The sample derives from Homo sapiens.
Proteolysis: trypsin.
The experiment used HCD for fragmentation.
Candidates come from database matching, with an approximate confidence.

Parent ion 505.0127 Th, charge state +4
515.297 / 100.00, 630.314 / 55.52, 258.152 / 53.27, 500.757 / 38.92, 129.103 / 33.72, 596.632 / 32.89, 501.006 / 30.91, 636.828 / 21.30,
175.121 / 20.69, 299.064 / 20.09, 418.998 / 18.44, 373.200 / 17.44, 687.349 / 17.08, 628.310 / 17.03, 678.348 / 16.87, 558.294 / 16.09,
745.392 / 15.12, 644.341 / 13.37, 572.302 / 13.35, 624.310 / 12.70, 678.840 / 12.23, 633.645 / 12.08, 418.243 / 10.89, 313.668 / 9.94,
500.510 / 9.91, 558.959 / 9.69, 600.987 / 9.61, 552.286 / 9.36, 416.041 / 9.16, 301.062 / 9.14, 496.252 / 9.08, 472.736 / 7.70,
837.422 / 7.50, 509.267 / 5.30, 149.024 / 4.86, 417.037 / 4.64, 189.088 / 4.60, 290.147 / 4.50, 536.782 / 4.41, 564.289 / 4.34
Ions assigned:
175.12: y1
290.15: y2
418.24: y3
515.30: y4
258.15: y4++
644.34: y5
745.39: y6
373.20: y6++
509.27: y14+++
558.29: y15+++
596.63: y16+++
630.31: y17+++
536.78: b10++
572.30: b11++
636.83: b12++
687.35: b13++
313.67: y5-H2O++
628.31: b12-NH3++
678.35: b13-H2O++
678.84: b13-NH3++
500.51: prec-H2O++++
500.76: prec-NH3++++
501.01: prec-NH3++++ M+1
Top candidate: KTDFQRPAGAAETEPKDR (99%)
Formula: C85H137N27O30
Monoisotopic mass: 2016.0025 Da
Precursor mass error: +9.5 ppm
Share of listed intensity explained: 74%
Backbone bonds with an ion: 12 of 17
Protein: Leukocyte immunoglobulin-like receptor subfamily B member 3 (LILRB3, O75022)
Protein positions: 479-496
Species: Homo sapiens
Neutral mass: 2016.022 Da
Order taken from the database: Q5-A10